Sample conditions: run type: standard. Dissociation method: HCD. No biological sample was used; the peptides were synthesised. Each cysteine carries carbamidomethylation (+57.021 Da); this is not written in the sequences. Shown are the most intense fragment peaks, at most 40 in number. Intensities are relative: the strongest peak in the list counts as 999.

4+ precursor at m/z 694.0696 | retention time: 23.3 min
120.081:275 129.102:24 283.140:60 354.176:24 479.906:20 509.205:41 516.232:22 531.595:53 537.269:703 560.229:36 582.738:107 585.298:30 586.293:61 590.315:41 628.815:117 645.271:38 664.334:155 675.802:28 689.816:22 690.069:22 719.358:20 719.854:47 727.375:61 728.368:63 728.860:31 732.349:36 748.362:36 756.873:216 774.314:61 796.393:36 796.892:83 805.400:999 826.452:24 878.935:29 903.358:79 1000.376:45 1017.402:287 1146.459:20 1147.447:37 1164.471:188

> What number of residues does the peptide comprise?
The peptide is 24 residues long.

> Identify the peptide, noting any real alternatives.
1) KEEEEEENFPGQASSQQVHSENIK (prob. 99%)

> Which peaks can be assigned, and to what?
590.315 y5+
727.375 y6+
585.298 y10++
628.815 y11++
664.334 y12++
728.368 y13++
756.873 y14++
805.400 y15++
537.269 y15+++
878.935 y16++
586.293 y16+++
516.232 b4+
645.271 b5+
774.314 b6+
903.358 b7+
1017.402 b8+
509.205 b8++
1164.471 b9+
582.738 b9++
129.102 y1-H2O+
719.358 y13-H2O++
719.854 y13-NH3++
748.362 y14-NH3++
796.393 y15-H2O++
796.892 y15-NH3++
1000.376 b8-NH3+
1146.459 b9-H2O+
1147.447 b9-NH3+
689.816 prec-NH3++++
283.140 internal PGQ
354.176 internal PGQA
120.081 imm F
690.069 prec-NH3++++ M+1

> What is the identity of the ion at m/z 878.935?
The ion at m/z 878.935 is y16++, corresponding to the last 16 residues (FPGQASSQQVHSENIK), charge 2+.